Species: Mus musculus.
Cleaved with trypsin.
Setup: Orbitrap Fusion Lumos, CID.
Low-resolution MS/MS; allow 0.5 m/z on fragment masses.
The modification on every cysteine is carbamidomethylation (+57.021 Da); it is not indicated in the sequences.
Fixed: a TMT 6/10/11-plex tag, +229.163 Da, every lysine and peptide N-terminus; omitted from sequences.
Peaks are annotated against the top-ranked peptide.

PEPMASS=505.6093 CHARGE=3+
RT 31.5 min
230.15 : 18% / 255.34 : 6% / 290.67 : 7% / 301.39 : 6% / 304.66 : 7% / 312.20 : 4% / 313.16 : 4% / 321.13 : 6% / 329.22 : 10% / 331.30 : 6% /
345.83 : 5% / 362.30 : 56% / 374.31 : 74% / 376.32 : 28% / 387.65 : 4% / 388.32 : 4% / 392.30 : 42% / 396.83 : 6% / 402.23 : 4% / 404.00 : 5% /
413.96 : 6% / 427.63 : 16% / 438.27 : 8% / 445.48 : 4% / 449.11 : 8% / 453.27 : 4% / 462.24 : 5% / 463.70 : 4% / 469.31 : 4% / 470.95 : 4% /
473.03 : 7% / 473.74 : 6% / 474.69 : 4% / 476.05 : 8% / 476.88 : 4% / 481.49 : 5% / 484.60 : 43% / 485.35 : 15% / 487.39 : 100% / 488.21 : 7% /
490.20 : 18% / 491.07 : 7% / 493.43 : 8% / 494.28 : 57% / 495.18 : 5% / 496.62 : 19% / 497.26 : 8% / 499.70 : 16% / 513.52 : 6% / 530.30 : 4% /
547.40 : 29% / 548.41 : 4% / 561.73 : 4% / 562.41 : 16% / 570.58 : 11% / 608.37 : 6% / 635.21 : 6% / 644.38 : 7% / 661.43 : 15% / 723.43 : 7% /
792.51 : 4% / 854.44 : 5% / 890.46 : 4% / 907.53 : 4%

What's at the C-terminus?
Lysine, i.e. K.

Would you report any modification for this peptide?
No, there is none to report.

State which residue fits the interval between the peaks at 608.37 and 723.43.
The two peaks differ by 115.06; this matches aspartate (D), residue mass 115.03.

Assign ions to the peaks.
376.32 (y1), 547.40 (y3), 661.43 (y4), 792.51 (y5), 396.83 (y5(2+)), 907.53 (y6), 438.27 (b2), 608.37 (b4), 723.43 (b5), 362.30 (b5(2+)), 854.44 (b6), 427.63 (b6(2+)), 484.60 (b7(2+)), 570.58 (b9(2+)), 644.38 (y4-NH3), 476.05 (b7-H2O(2+)), 499.70 (parent-H2O(3+)), 548.41 (y3+i)

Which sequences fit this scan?
1) AHAVDMNGNK (confidence 99%)

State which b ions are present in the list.
b2, b4, b5, b6, b7 and b9.